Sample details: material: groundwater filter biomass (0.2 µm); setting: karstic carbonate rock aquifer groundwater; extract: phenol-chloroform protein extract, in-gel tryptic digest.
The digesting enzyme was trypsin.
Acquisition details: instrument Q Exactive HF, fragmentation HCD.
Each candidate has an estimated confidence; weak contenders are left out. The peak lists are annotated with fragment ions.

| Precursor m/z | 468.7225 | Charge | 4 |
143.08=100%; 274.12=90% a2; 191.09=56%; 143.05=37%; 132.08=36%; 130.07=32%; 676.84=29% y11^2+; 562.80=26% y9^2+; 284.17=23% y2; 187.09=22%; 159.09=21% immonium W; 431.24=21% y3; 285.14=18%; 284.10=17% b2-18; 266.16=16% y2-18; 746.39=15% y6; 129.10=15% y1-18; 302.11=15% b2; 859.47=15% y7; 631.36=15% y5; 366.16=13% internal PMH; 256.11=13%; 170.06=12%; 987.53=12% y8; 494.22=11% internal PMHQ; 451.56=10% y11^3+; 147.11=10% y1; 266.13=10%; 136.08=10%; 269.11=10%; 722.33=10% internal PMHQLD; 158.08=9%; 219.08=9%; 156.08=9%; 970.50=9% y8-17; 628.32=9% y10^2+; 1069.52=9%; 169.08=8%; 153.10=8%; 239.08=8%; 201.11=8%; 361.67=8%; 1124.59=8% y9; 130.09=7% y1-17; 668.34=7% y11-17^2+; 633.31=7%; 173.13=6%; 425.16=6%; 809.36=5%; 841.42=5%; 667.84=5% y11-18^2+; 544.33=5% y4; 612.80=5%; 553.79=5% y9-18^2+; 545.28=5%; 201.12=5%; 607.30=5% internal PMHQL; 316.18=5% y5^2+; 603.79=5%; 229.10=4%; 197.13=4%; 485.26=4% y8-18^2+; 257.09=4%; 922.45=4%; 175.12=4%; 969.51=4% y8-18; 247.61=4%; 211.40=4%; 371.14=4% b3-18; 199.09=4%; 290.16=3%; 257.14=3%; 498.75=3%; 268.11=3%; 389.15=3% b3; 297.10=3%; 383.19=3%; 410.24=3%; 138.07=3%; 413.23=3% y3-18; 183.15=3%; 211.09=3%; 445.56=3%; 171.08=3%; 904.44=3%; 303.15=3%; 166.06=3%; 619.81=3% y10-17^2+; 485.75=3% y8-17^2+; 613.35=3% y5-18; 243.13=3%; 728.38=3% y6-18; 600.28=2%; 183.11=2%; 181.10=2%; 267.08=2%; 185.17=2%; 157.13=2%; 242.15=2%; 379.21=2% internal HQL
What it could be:
1) DWSMPMHQLDSLFHK - confident
Calculated monoisotopic mass: 1870.8495 Da
Cleavages seen: 13 of 14
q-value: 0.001
Neutral mass: 1870.861 Da